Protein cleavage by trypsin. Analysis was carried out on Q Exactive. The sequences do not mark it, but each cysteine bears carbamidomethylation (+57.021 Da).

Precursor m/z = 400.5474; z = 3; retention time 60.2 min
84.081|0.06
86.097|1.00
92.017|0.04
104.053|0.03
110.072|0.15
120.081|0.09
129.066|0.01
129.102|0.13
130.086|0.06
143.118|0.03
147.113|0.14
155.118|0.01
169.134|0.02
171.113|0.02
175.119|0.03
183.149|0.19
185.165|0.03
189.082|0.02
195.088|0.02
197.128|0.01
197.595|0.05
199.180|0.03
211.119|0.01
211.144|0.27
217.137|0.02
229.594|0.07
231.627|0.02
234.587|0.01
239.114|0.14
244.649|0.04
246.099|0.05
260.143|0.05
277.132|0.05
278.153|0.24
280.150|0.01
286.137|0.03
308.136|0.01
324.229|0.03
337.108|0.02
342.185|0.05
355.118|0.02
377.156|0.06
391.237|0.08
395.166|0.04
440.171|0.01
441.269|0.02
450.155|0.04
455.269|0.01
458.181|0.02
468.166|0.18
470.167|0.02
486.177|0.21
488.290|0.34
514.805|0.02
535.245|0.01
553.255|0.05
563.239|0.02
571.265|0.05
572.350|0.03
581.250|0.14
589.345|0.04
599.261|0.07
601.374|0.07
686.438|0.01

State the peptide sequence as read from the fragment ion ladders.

The precursor has m/z 400.5474 and charge 3+, which gives a neutral mass of 1198.620 Da.

The y series is read from the C-terminus and starts from water plus a proton (19.018):
y1 147.113: +128.095 = K
y2 278.153: +131.040 = M
y3 391.237: +113.084 = L/I
y4 488.290: +97.053 = P
y5 601.374: +113.084 = L/I
Last y ion to MH+: 598.25 = residues not identified by this step

Beginning at a proton (1.007), read the b ions from the N-terminus:
b2 239.114: +238.107 = a gap that fits H + T (order open)
b4 486.177: +247.063 = a gap that fits C(+57.02) + S (order open)
b5 599.261: +113.084 = L/I

Putting the steps together: [gap 238.107][gap 247.063]LLPLMK. This is not a full sequence. L is written for L/I.

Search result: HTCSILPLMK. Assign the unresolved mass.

Gap 238.107 -> HT (238.107)
Gap 247.063 -> C(cam)S (247.063)
The whole peptide comes to 1198.620 Da, against 1198.620 measured.

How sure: near certain
Peak annotations: 84.081 imm K-NH3 | 86.097 imm L/I | 104.053 imm M | 110.072 imm H | 129.102 y1-H2O | 130.086 y1-NH3 | 147.113 y1 | 183.149 int. LP-CO | 211.119 a2 | 211.144 int. LP | 234.587 b4-H2O++ | 239.114 b2 | 244.649 y4++ | 260.143 y2-H2O | 278.153 y2 | 324.229 int. ILP | 342.185 int. PLM | 391.237 y3 | 455.269 int. LPLM | 458.181 a4 | 468.166 b4-H2O | 486.177 b4 | 488.290 y4 | 571.265 a5 | 581.250 b5-H2O | 599.261 b5 | 601.374 y5